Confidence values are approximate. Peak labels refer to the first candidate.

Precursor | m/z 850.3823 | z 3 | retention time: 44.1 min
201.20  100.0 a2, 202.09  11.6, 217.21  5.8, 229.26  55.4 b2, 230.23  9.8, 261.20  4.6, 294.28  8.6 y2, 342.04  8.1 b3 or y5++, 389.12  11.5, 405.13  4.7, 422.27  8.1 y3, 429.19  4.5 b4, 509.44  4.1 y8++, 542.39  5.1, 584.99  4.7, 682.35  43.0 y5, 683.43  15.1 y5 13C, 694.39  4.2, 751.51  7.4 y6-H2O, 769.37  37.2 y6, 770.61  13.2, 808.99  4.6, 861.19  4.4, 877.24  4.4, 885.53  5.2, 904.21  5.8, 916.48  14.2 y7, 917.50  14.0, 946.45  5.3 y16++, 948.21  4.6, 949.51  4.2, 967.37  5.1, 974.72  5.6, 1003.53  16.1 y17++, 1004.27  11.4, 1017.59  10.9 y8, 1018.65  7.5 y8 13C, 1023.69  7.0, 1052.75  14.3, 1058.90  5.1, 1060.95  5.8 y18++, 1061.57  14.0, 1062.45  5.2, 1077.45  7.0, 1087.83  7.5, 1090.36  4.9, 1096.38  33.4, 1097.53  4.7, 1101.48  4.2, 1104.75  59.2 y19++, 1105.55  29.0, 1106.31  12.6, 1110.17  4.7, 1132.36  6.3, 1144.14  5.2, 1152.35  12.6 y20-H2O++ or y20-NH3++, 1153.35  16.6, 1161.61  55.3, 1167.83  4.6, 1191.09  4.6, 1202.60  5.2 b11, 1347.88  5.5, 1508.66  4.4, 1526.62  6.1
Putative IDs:
- DILSDNSGREDSENTFSPYQFK: 0.99
Modifications: none | Chemical formula: C109H161N29O42 | Calculated monoisotopic mass: 2548.1354 Da | Precursor error: -4.0 ppm | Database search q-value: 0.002 | Protein's organism: Homo sapiens | Precursor neutral mass: 2548.125 Da | Order taken from the database: D1-I2, S7-D11, S12-N14, P18-Y19, F21-K22

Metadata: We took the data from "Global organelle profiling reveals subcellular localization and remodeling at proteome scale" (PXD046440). The study's record names Homo sapiens and Human coronavirus OC43. Sample conditions: strain: HEK293; material: cells. Digestion was done with trypsin. These are HCD spectra acquired on Orbitrap Fusion Lumos. Fragment m/z values are accurate only to about 0.5.